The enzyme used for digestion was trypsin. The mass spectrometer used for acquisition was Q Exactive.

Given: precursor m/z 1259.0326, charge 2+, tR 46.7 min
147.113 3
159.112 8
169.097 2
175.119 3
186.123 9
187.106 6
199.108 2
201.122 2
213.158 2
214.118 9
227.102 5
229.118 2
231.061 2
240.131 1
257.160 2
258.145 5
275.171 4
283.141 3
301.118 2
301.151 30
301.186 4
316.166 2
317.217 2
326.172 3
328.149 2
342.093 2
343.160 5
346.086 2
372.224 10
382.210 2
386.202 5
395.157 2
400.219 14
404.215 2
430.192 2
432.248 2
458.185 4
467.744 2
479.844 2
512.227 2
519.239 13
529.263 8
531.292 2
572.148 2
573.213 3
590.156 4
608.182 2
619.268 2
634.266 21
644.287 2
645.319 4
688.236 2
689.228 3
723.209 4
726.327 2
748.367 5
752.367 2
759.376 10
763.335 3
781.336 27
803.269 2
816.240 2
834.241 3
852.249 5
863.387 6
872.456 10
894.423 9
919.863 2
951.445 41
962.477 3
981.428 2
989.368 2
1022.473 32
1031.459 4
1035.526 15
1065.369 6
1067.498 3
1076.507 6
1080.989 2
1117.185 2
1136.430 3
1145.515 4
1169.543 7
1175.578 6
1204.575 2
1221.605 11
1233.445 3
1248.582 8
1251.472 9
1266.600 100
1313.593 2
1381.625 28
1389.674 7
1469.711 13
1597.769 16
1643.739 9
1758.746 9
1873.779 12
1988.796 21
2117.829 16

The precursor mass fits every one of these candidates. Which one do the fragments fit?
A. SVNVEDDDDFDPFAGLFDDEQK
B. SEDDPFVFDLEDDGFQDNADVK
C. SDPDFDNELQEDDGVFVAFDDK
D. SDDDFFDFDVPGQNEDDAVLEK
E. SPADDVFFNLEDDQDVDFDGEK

Answer: A

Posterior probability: 99%
Annotated peaks:
- y1, 147.113
- a2, 159.112
- b2-H2O, 169.097
- internal-VN-CO, 186.123
- b2, 187.106
- internal-VE-CO, 201.122
- internal-VN, 214.118
- internal-VE, 229.118
- internal-DD, 231.061
- y2-H2O, 257.160
- y2-NH3, 258.145
- y2, 275.171
- b3-H2O, 283.141
- b3, 301.151
- internal-PFA, 316.166
- internal-NVE, 343.160
- internal-DDD, 346.086
- a4, 372.224
- b4-H2O, 382.210
- y3-H2O, 386.202
- b4, 400.219
- y3, 404.215
- internal-NVED, 458.185
- b5-NH3, 512.227
- y4, 519.239
- b5, 529.263
- y5, 634.266
- b6, 644.287
- y6-H2O, 763.335
- y6, 781.336
- y7, 894.423
- y8, 951.445
- b9, 989.368
- y9, 1022.473
- b10, 1136.430
- y10, 1169.543
- b11-H2O, 1233.445
- y11-H2O, 1248.582
- b11, 1251.472
- y11, 1266.600
- y12, 1381.625
- y14, 1643.739
- y15, 1758.746
- y16, 1873.779
- y17, 1988.796
- y18, 2117.829